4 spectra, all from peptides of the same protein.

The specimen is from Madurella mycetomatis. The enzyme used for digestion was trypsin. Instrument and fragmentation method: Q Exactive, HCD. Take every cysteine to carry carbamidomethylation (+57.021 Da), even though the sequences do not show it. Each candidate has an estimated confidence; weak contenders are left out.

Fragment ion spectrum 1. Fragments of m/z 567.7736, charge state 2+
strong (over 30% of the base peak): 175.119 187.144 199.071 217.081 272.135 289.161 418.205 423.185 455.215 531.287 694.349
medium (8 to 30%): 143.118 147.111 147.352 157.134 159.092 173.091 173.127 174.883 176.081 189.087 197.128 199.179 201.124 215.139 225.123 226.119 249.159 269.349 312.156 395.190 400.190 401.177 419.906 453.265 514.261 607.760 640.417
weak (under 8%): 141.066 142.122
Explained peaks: 173.127 = int LS-CO, 175.119 = y1, 189.087 = int SE-CO, 197.128 = a2, 199.071 = int SE-H2O, 201.124 = int LS, 217.081 = int SE, 225.123 = b2, 272.135 = y2-NH3, 289.161 = y2, 312.156 = b3, 400.190 = y3-H2O, 401.177 = y3-NH3, 418.205 = y3, 423.185 = b4-H2O, 514.261 = y4-NH3, 531.287 = y4, 694.349 = y5
Best match: [-17.0265]-QLSEYLENR
Reliability: 99%

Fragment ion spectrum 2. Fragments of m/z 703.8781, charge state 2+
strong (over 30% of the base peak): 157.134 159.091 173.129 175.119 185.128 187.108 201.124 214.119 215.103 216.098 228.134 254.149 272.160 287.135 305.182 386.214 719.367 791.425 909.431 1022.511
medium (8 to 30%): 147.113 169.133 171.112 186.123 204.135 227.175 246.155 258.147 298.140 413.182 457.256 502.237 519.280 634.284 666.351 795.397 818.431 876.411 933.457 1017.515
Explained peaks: 147.113 = y1, 157.134 = a2, 185.128 = b2, 254.149 = b3-H2O, 258.147 = y2-H2O, 272.160 = b3, 519.280 = y4, 666.351 = y5, 795.397 = y6, 909.431 = y7, 1022.511 = y8
Best match: LASLLNEFKDEK
Reliability: 99%

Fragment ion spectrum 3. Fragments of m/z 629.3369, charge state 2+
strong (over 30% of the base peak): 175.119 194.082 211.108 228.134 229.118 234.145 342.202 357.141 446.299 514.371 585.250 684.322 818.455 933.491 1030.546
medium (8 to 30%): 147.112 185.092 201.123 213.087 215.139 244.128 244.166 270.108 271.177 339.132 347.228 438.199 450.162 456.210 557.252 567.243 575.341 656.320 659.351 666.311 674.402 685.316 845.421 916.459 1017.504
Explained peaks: 147.112 = y1, 211.108 = b2-NH3, 228.134 = b2, 234.145 = y2, 244.128 = int GSV, 270.108 = int PDG, 342.202 = int EVL, 347.228 = y3, 357.141 = int PDGS, 446.299 = y4, 456.210 = int PDGSV, 567.243 = b6-NH3, 575.341 = y5, 585.250 = int PDGSVE, 666.311 = b7-NH3, 674.402 = y6, 818.455 = y8, 916.459 = y9-NH3, 933.491 = y9, 1030.546 = y10
Best match: VQPDGSVEVLSK
Reliability: 99%

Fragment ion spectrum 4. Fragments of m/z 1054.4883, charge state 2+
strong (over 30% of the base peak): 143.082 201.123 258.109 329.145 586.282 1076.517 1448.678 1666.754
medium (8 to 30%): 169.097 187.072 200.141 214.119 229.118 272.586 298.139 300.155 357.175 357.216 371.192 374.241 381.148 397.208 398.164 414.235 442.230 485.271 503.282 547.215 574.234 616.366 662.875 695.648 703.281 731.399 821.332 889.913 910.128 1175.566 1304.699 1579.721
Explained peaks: 143.082 = b2, 187.072 = int AD, 201.123 = int IS, 214.119 = b3, 229.118 = int DI, 258.109 = int AAD, 300.155 = int ADI, 329.145 = b4, 357.175 = int LEN, 357.216 = y3-NH3, 371.192 = int AADI, 374.241 = y3, 414.235 = a5, 442.230 = b5, 485.271 = y4-H2O, 503.282 = y4, 616.366 = y5, 731.399 = y6, 1076.517 = y9, 1448.678 = y13, 1579.721 = y14, 1666.754 = y15
Best match: AAADISMGTDVSEEDLENIK
Reliability: 99%

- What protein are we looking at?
  Nucleolar protein 58 (MMYC01_210313, A0A175VP80).

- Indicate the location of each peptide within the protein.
  LASLLNEFKDEK (17-28), AAADISMGTDVSEEDLENIK (183-202), QLSEYLENR (217-225), VQPDGSVEVLSK (492-503).

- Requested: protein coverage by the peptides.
  Of the 550 residues in the protein, the peptides cover 53, or 10%.